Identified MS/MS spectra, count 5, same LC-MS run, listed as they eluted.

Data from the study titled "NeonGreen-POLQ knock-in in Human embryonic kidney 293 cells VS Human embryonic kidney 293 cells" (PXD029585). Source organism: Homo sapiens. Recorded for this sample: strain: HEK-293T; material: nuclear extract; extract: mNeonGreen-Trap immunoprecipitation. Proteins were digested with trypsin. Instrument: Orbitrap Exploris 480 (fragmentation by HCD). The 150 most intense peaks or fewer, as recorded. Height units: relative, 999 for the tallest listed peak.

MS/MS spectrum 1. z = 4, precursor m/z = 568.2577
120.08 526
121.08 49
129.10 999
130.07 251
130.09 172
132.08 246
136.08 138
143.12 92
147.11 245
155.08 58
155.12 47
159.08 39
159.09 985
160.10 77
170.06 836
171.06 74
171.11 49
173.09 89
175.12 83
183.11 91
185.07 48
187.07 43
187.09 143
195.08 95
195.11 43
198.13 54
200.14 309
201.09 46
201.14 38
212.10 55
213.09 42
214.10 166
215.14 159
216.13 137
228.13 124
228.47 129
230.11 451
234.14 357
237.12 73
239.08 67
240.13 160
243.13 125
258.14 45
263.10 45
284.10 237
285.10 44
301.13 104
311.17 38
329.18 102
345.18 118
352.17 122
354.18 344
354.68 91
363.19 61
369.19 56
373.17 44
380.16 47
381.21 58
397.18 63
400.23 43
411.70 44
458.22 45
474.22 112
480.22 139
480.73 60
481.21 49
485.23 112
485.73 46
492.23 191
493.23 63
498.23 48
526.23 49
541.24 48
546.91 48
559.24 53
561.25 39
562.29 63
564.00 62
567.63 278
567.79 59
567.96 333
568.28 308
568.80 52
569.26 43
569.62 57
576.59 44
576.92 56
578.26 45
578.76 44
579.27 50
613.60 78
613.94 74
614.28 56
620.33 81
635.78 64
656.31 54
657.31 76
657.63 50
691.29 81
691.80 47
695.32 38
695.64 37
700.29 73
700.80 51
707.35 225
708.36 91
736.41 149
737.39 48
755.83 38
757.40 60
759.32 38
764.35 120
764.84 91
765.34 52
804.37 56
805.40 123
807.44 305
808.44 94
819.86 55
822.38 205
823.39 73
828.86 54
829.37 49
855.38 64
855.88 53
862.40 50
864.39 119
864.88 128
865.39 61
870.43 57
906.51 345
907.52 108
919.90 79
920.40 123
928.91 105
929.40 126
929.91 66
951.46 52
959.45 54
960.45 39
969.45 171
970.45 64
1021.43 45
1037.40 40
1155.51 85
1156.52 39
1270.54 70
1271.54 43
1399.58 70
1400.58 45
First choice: WNLEAEKEDGEFDSKEESK
Confidence in the match: 99%
Alternatives: n/a
Precursor neutral mass: 2269.002 Da
Peak assignments:
129.10 → y1-H2O
159.09 → imm W
120.08 → imm F
234.14 → y2
354.18 → y6^2
147.11 → y1
284.10 → b2-NH3
707.35 → y6
822.38 → y7
492.23 → y4
130.09 → y1-NH3
969.45 → y8
240.13 → EK-H2O internal
215.14 → LE-CO internal
216.13 → y2-H2O
243.13 → LE internal
228.13 → NL internal
920.40 → y16-NH3^2
764.35 → y13^2
864.39 → y15^2
345.18 → y3-H2O
474.22 → y4-H2O
485.23 → y8^2
928.91 → y16^2
301.13 → b2
354.68 → y6^2 M+1
708.36 → y6 M+1
764.84 → y13^2 M+1
173.09 → y3-H2O^2
1155.51 → y10
620.33 → y5
691.29 → y12-H2O^2
919.90 → y16-H2O^2
160.10 → imm W M+1
657.31 → y17^3
700.29 → y12^2
823.39 → y7 M+1
1399.58 → y12
1270.54 → y11
970.45 → y8 M+1
855.38 → y15-H2O^2
635.78 → y11^2
397.18 → b3-NH3
493.23 → y4 M+1
564.00 → parent-NH3^4
363.19 → y3
804.37 → y7-H2O
819.86 → y14-H2O^2
828.86 → y14^2
765.34 → y13^2 M+2
951.46 → y8-H2O
700.80 → y12^2 M+1
526.23 → b4-NH3
829.37 → y14^2 M+1
121.08 → imm F M+1
541.24 → y9-NH3^2
691.80 → y12-H2O^2 M+1
201.09 → EA internal
485.73 → y8^2 M+1
263.10 → FD internal
578.26 → y10^2
1400.58 → y12 M+1
258.14 → EK internal
373.17 → KED internal
411.70 → y7^2
576.59 → y15^3
285.10 → b2-NH3 M+1
1271.54 → y11 M+1
187.07 → GE internal
1156.52 → y10 M+1
159.08 → GE-CO internal
695.32 → y18^3
755.83 → y13-NH3^2
Probably mixed in: AKEEEGVPDEEGWVK [z=3] - b2 200.14, b3 329.18, b4 458.22, y7 862.40, y8 959.45

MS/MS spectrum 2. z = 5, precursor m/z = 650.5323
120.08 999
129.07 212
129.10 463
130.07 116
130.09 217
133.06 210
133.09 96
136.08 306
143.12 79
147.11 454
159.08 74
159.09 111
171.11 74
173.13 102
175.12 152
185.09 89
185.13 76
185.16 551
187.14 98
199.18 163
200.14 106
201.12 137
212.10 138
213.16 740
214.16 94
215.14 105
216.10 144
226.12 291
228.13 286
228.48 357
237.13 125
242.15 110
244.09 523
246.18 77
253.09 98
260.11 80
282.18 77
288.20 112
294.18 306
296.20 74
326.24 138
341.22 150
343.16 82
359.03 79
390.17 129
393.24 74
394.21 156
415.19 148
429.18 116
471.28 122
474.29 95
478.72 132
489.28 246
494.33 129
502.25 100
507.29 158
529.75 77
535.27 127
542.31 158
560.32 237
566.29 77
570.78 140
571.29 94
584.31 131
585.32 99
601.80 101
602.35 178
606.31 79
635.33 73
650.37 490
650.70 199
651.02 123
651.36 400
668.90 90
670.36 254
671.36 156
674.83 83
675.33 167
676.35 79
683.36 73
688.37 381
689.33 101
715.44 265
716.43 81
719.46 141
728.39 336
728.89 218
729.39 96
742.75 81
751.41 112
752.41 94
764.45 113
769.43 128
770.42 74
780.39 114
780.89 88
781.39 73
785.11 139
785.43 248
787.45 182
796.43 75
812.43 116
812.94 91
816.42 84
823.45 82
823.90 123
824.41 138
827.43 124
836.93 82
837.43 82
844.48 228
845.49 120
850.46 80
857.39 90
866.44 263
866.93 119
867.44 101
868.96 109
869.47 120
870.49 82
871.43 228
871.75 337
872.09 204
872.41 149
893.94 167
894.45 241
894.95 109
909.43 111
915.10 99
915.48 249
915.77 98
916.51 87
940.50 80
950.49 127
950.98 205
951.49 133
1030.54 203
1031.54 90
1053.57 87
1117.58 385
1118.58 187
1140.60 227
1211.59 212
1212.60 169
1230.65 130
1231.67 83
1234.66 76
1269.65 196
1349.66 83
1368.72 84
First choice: DHDRFWVLAAHPNLNLFAAGHDGGMIVFK
Confidence in the match: 99%
Alternatives: n/a
Precursor neutral mass: 3247.625 Da
Peak assignments:
120.08 → imm F
129.10 → y1-H2O
147.11 → y1
294.18 → y2
866.44 → y8
894.45 → b15^2 M+1
871.43 → b24^3
130.09 → y1-NH3
1211.59 → b10
950.98 → y18^2
1212.60 → b10 M+1
893.94 → b15^2
675.33 → y13^2
341.22 → LNL internal
570.78 → b9^2
951.49 → y18^2 M+1
478.72 → b7^2
950.49 → b16^2
535.27 → b8^2
429.18 → b6^2
780.39 → b13^2
751.41 → y7
159.09 → imm W
894.95 → b15^2 M+2
601.80 → y12^2
867.44 → y8 M+1
502.25 → y9^2
915.10 → b25^3
253.09 → b2
752.41 → y7 M+1
571.29 → b9^2 M+1
780.89 → b13^2 M+1
674.83 → b11^2
1349.66 → y13
836.93 → b14^2
837.43 → b14^2 M+1
606.31 → b10^2
566.29 → y11^2
393.24 → y3
781.39 → b13^2 M+2
Probably mixed in: LVLPAPQISDAELQEVVK [z=3] - b2 213.16, y2 246.18, b3 326.24, y4 474.29, b5 494.33, y5 602.35, y6 715.44, y9 1030.54, y10 1117.58, b12 1234.66

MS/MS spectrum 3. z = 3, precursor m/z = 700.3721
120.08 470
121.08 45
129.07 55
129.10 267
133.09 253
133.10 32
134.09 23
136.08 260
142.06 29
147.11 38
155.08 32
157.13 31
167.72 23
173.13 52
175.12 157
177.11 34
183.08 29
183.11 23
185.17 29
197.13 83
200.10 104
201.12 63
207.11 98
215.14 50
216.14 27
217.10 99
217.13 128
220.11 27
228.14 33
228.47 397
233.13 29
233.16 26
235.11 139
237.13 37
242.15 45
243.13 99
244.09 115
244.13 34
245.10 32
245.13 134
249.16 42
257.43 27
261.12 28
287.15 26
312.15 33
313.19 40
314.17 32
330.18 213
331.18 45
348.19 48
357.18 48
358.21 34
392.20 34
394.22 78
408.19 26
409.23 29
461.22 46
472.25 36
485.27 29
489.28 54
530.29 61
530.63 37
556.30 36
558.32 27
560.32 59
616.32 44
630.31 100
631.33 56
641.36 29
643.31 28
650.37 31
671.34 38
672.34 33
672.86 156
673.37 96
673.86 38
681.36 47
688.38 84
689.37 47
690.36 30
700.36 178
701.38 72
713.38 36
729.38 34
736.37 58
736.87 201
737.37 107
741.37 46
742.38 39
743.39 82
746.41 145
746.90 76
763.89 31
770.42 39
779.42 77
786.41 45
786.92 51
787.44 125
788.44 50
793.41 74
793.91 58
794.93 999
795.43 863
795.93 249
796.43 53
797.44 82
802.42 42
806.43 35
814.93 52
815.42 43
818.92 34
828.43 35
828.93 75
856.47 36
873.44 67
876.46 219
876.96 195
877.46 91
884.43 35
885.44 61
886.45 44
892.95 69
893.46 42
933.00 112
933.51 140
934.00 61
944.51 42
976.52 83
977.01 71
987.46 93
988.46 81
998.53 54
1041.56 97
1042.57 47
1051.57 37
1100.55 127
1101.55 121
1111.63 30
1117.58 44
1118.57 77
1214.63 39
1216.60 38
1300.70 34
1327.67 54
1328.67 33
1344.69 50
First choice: FSLYPFLCLLDEREVVR
Confidence in the match: 99%
Alternatives: n/a
Precursor neutral mass: 2098.094 Da
Peak assignments:
794.93 → y13^2
795.43 → y13^2 M+1
120.08 → imm F
136.08 → imm Y
795.93 → y13^2 M+2
876.46 → y14^2
330.18 → b3-H2O
876.96 → y14^2 M+1
175.12 → y1
746.41 → y12^2
933.51 → y15^2 M+1
235.11 → b2
787.44 → y6
933.00 → y15^2
217.10 → b2-H2O
207.11 → a2
877.46 → y14^2 M+2
976.52 → y16^2
394.22 → y6^2
746.90 → y12^2 M+1
977.01 → y16^2 M+1
934.00 → y15^2 M+2
885.44 → y7-NH3
998.53 → y8-NH3
796.43 → y13^2 M+3
348.19 → b3
461.22 → PFLC internal
331.18 → b3-H2O M+1
121.08 → imm F M+1
786.41 → y13-NH3^2
886.45 → y7-NH3 M+1
616.32 → y10^2
1214.63 → y10-NH3
770.42 → y6-NH3
556.30 → y9-NH3^2
358.21 → PFL internal
1111.63 → y9-NH3
485.27 → y4-NH3
408.19 → YPF internal

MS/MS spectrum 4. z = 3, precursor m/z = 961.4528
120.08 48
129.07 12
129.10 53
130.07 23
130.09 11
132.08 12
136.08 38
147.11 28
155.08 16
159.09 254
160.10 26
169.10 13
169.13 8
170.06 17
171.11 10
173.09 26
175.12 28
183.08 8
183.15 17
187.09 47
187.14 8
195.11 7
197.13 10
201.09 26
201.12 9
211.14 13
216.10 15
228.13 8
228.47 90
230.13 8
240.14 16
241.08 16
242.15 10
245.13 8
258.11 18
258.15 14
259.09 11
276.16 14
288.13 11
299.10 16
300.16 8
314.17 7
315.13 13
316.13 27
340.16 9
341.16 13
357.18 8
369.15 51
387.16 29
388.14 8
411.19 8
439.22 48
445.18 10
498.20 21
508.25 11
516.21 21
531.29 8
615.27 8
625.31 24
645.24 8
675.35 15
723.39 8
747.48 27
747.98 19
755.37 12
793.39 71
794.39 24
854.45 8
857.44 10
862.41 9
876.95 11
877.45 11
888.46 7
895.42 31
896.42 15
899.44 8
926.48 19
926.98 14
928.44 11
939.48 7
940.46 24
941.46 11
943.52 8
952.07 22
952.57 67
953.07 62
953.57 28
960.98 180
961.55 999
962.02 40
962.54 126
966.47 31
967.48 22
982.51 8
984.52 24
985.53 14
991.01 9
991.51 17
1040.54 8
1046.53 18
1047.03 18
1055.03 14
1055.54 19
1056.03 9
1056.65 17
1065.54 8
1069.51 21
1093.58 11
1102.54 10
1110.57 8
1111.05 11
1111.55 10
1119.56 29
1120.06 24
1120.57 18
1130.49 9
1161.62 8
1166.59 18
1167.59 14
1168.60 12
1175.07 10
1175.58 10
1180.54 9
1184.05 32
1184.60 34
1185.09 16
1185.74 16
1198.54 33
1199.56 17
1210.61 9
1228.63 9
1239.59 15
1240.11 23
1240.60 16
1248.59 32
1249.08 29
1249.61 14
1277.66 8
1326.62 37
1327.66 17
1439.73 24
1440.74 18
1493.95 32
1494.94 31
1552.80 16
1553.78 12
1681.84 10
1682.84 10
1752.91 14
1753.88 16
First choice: EAWEEEQEVAELLKEEFPAWYEK
Confidence in the match: 99%
Alternatives: n/a
Precursor neutral mass: 2881.337 Da
Peak assignments:
159.09 → imm W
793.39 → y6
129.10 → y1-H2O
369.15 → b3-H2O
120.08 → imm F
439.22 → y3
136.08 → imm Y
1326.62 → y10
1198.54 → y9
1184.05 → y19^2
1248.59 → y20^2
1119.56 → y18^2
387.16 → b3
147.11 → y1
316.13 → WE internal
173.09 → a2
201.09 → b2
160.10 → imm W M+1
1439.73 → y11
794.39 → y6 M+1
940.46 → y7
625.31 → y4
1120.06 → y18^2 M+1
130.07 → y2-NH3^2
516.21 → b4
1069.51 → y8
498.20 → b4-H2O
926.48 → y15^2
1055.54 → y17^2 M+1
1440.74 → y11 M+1
1047.03 → y17-NH3^2 M+1
1046.53 → y17-NH3^2
1120.57 → y18^2 M+2
991.51 → y16^2 M+1
241.08 → EE-H2O internal
1552.80 → y12
1239.59 → y20-H2O^2
258.15 → y2-H2O
276.16 → y2
1752.91 → y14
926.98 → y15^2 M+1
1055.03 → y17^2
169.10 → PA internal
877.45 → y14^2 M+1
1111.05 → y18-NH3^2
876.95 → y14^2
941.46 → y7 M+1
288.13 → WE-CO internal
259.09 → EE internal
130.09 → y1-NH3
1175.58 → y19-H2O^2 M+1
1682.84 → y13 M+1
1111.55 → y18-NH3^2 M+1
445.18 → WEE internal
1681.84 → y13
171.11 → VA internal
1175.07 → y19-H2O^2
340.16 → y5-NH3^2
1180.54 → y9-H2O
991.01 → y16^2
645.24 → b5
388.14 → EEE internal
183.08 → b2-H2O
245.13 → FP internal
1110.57 → y18-H2O^2
357.18 → QEV internal
300.16 → EVA internal
314.17 → AEL internal

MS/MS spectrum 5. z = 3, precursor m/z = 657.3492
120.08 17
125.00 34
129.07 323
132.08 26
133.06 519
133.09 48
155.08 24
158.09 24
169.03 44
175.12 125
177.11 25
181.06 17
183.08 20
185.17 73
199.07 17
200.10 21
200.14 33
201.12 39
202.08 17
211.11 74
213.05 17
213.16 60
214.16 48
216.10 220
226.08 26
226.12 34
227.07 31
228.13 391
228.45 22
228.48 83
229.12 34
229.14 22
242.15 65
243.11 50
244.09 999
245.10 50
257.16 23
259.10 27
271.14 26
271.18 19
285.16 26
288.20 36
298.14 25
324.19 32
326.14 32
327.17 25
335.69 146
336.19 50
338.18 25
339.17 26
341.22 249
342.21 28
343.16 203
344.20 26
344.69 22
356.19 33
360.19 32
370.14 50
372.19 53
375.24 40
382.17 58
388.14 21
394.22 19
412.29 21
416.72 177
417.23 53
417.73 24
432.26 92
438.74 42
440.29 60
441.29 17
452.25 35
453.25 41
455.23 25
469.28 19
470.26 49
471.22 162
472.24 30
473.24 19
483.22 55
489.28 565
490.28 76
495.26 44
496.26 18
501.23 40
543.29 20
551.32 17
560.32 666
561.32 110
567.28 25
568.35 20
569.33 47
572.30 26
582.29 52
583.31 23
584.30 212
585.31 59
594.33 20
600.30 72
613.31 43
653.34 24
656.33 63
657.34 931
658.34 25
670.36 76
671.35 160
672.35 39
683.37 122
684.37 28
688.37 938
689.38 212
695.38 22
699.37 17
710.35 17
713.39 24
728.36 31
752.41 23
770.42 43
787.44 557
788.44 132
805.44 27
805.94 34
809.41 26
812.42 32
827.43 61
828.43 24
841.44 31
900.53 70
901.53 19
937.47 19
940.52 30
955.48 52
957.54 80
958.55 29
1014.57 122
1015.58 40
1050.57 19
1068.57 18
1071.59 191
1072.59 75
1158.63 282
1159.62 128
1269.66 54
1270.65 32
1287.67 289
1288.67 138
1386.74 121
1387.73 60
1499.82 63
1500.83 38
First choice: QLDNIVGERGRLDSELR
Confidence in the match: 85%
Alternatives: none of these (15%)
Precursor neutral mass: 1969.026 Da
Peak assignments:
1287.67 → y11
584.30 → b5
471.22 → b4
1288.67 → y11 M+1
175.12 → y1
683.37 → b6
1386.74 → y12
242.15 → b2
1499.82 → y13
585.31 → b5 M+1
1269.66 → y11-H2O
214.16 → a2
1500.83 → y13 M+1
288.20 → y2
684.37 → b6 M+1
339.17 → b3-H2O
567.28 → b5-NH3
158.09 → y1-NH3
271.18 → y2-NH3
551.32 → y9^2